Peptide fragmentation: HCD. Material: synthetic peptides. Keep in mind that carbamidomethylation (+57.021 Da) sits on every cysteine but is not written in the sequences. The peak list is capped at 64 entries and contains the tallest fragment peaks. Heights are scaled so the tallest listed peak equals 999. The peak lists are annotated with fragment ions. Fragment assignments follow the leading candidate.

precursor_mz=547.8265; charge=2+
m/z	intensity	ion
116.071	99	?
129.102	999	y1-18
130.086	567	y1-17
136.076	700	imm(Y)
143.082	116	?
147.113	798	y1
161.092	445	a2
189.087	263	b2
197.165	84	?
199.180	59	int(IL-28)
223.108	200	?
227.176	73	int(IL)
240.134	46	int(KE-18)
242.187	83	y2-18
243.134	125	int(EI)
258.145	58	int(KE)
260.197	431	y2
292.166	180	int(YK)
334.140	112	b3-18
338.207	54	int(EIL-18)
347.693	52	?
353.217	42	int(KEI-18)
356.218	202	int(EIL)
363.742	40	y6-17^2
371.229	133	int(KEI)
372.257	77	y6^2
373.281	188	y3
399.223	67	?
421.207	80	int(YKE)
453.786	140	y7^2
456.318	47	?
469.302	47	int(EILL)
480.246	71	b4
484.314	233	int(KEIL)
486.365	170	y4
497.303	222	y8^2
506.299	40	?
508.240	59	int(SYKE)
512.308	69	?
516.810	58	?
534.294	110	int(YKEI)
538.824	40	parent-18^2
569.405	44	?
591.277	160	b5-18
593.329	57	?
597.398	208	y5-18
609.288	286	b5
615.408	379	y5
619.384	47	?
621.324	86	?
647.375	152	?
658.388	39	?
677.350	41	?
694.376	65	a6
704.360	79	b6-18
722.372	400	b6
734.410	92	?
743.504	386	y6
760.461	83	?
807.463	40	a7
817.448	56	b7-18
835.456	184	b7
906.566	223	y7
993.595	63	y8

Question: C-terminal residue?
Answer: K, lysine.

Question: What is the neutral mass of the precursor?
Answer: Result 1093.638 Da; calc: (m/z − 1.00728) × 2.

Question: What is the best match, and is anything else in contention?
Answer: TSYKEILLK
Confidence: high, 99%

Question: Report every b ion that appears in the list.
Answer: b2, b4, b5, b6 and b7.

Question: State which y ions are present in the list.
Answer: y1, y2, y3, y4, y5, y6, y7 and y8.